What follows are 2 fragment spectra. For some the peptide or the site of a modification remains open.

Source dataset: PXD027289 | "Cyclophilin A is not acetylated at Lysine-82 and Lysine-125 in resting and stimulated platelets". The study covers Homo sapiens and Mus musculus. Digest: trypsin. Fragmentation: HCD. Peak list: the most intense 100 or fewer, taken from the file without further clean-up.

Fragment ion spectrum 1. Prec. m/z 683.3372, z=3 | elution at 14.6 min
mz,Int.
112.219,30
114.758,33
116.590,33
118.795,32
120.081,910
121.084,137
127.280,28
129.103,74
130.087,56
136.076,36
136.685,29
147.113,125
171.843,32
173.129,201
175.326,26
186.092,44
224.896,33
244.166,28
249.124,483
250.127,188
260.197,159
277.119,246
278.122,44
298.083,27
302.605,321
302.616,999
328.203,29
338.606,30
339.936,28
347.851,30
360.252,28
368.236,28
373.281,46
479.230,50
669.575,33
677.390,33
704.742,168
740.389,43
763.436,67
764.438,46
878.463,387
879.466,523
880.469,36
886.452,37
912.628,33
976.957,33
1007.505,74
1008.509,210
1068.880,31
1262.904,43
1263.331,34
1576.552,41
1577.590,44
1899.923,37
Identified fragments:
886.45 y16++
277.12 b2
249.12 a2
120.08 imm F
121.08 imm F M+1
250.13 a2 M+1
278.12 b2 M+1
Sequences that fit:
- FEDENFILKHTGPGILSM - 35%

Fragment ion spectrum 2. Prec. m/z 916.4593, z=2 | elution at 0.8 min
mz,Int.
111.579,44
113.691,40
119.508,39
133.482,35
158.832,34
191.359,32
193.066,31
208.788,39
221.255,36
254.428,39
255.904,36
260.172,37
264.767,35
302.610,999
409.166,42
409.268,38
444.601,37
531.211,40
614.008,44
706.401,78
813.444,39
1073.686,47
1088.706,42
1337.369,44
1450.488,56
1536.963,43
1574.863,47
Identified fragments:
813.44 b7
Sequences that fit:
- EVVDELKQQNKEDEK as its M+1 isotope - 45%